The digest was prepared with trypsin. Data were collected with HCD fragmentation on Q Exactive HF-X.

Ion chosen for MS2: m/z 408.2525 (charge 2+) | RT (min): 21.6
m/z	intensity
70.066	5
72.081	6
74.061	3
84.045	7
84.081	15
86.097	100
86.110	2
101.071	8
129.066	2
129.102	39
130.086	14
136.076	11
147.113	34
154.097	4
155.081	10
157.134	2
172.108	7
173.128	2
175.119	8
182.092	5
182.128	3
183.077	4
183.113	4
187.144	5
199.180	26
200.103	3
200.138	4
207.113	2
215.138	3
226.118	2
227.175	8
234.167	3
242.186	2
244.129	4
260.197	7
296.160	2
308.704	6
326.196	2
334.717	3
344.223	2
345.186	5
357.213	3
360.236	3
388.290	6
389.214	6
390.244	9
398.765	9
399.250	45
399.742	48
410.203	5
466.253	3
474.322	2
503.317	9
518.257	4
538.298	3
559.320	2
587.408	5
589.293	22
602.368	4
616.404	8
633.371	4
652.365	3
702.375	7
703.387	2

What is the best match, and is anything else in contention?
  QALDKLK (prob. 0.99)

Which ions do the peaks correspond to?
- y1, 147.113
- y2, 260.197
- y3, 388.290
- y4, 503.317
- y5, 616.404
- y5²⁺, 308.704
- y6²⁺, 344.223
- b2, 200.103
- y1-H2O, 129.102
- y1-NH3, 130.086
- y2-H2O, 242.186
- b2-H2O, 182.092
- b2-NH3, 183.077
- b3-NH3, 296.160
- b4-H2O, 410.203
- b5-H2O, 538.298
- b6-NH3, 652.365
- b6-H2O²⁺, 326.196
- a1, 101.071
- a2, 172.108
- precursor-H2O²⁺, 399.250
- precursor-NH3²⁺, 399.742
- int DK, 244.129
- int LDK, 357.213
- imm Q-NH3, 84.045
- imm K-NH3, 84.081
- imm L/I, 86.097

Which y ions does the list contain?
y1, y2, y3, y4, y5 and y6.

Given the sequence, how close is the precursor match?
Using the theoretical m/z of 408.2529, one obtains an error of -1.0 ppm.

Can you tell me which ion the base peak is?
At m/z 86.097 the ion is imm L/I, which denotes the immonium ion of leucine or isoleucine.